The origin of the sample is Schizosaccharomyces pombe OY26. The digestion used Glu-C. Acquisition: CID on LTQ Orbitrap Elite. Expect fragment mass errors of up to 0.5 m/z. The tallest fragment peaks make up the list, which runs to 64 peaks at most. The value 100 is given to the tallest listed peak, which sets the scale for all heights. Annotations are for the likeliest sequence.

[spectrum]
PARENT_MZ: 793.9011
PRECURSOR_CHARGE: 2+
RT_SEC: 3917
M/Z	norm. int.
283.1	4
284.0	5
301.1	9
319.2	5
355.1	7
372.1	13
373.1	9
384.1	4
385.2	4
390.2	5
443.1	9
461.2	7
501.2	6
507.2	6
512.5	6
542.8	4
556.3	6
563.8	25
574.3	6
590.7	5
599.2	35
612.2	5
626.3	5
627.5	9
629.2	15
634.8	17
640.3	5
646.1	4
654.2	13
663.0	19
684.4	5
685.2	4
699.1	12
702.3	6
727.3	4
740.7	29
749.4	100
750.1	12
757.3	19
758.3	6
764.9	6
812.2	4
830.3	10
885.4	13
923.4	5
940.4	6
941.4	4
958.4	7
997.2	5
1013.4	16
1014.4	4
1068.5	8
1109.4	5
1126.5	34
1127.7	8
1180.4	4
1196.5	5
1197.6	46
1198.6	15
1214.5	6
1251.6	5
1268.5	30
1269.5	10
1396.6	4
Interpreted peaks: [(319.2, "y3 +QTA"), (390.2, "y4 +A"), (461.2, "y5 +A"), (574.3, "y6 +L"), (702.3, "y7 +Q"), (830.3, "y8 +Q"), (958.4, "y9 +Q"), (1214.5, "y11 +QQ"), (501.2, "b4"), (629.2, "b5 +Q"), (757.3, "b6 +Q"), (885.4, "b7 +Q"), (1013.4, "b8 +Q"), (1126.5, "b9 +L"), (1197.6, "b10 +A"), (1268.5, "b11 +A"), (1396.6, "b12 +Q"), (301.1, "y3-H2O"), (372.1, "y4-H2O"), (443.1, "y5-H2O"), (556.3, "y6-H2O"), (684.4, "y7-H2O"), (940.4, "y9-H2O"), (1068.5, "y10-H2O"), (1196.5, "y11-H2O"), (355.1, "b3-H2O"), (612.2, "b5-NH3"), (1109.4, "b9-NH3"), (1180.4, "b10-NH3"), (1251.6, "b11-NH3"), (758.3, "b6 iso1"), (1014.4, "b8 iso1"), (1198.6, "b10 iso1"), (1269.5, "b11 iso1")]
Proposed sequence: MIQQQQQQLAAQTA, 99%
Modified residues: none
Calculated mass: 1585.7882 Da
Organism: Schizosaccharomyces pombe
Precursor neutral mass: 1585.788 Da
Stretches of unproven order: M1-Q3, T13-A14